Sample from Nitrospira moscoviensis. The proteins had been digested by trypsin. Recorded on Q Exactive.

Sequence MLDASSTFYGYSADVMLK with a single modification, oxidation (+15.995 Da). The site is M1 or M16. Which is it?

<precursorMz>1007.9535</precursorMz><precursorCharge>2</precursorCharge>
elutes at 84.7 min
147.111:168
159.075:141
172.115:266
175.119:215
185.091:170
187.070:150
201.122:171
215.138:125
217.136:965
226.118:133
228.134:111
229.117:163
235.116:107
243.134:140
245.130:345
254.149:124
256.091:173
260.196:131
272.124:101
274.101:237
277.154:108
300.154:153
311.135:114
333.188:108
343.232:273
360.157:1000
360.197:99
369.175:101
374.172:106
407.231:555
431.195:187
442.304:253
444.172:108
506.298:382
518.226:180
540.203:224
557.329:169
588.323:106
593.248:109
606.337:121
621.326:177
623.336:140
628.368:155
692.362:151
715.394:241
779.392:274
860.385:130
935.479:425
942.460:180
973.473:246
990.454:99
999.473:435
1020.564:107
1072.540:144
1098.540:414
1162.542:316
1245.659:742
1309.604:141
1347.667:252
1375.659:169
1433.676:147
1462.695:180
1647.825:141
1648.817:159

The modification lies on M16, hence MLDASSTFYGYSADVM(+15.99)LK. Localization to M16 is in line with b3+ at 360.157, y3+ at 407.231 and y9+ at 999.473; localization to M1 is not.

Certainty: 99%
Peak assignments: 147.111 y1+, 217.136 a2+, 245.130 b2+, 256.091 int. DAS-H2O, 260.196 y2+, 274.101 int. DAS, 300.154 int. LDA, 343.232 y3-CH4SO+, 360.157 b3+, 407.231 y3+, 431.195 b4+, 442.304 y4-CH4SO+, 506.298 y4+, 518.226 b5+, 557.329 y5-CH4SO+, 621.326 y5+, 628.368 y6-CH4SO+, 692.362 y6+, 715.394 y7-CH4SO+, 779.392 y7+, 935.479 y9-CH4SO+, 942.460 y8+, 999.473 y9+, 1098.540 y10-CH4SO+, 1162.542 y10+, 1309.604 y11+